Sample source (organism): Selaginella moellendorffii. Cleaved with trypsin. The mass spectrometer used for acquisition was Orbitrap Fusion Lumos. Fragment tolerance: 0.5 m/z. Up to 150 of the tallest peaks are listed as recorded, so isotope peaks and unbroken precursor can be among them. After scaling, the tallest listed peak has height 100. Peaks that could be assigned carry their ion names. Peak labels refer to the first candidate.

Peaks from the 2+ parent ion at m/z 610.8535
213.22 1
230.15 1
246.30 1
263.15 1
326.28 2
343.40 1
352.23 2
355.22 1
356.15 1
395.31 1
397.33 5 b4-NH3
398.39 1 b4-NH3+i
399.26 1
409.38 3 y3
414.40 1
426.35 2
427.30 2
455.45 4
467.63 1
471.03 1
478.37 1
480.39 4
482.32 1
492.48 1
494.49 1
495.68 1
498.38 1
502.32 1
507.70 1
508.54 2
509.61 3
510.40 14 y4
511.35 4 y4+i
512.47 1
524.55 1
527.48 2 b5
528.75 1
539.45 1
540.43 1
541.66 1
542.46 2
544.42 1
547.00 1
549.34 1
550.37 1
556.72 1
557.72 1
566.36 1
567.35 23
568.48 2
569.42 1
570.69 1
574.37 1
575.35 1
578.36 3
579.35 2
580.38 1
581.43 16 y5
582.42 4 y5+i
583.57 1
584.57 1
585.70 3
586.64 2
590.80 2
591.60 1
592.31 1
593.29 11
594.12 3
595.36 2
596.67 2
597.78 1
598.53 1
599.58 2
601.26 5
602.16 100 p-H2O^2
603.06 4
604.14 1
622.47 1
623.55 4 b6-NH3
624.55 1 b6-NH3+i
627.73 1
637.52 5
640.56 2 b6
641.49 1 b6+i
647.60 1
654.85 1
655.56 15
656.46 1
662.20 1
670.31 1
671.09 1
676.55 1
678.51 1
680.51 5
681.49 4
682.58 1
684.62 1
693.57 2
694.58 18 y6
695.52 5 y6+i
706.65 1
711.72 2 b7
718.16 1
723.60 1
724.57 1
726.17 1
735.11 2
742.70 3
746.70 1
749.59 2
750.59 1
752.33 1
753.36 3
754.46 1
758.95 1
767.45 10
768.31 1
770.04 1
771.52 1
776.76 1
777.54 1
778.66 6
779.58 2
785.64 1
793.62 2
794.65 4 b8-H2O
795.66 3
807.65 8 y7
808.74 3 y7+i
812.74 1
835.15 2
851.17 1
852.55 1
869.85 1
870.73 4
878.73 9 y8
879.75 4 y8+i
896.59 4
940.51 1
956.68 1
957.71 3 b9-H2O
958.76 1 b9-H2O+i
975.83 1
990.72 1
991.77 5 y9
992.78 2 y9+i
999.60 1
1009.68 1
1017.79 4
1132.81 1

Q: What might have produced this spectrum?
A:
  QTLALLATYAR: near certain, 99%

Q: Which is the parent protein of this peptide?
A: Uncharacterized protein (SELMODRAFT_233891, D8SFH3), residues 594 to 604; number of other genes with the same peptide: 1.

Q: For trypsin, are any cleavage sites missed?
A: The peptide contains none.

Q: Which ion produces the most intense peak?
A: m/z 602.16 is assigned as p-H2O^2, that is, the whole peptide after loss of water.

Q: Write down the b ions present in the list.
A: b5, b6 and b7.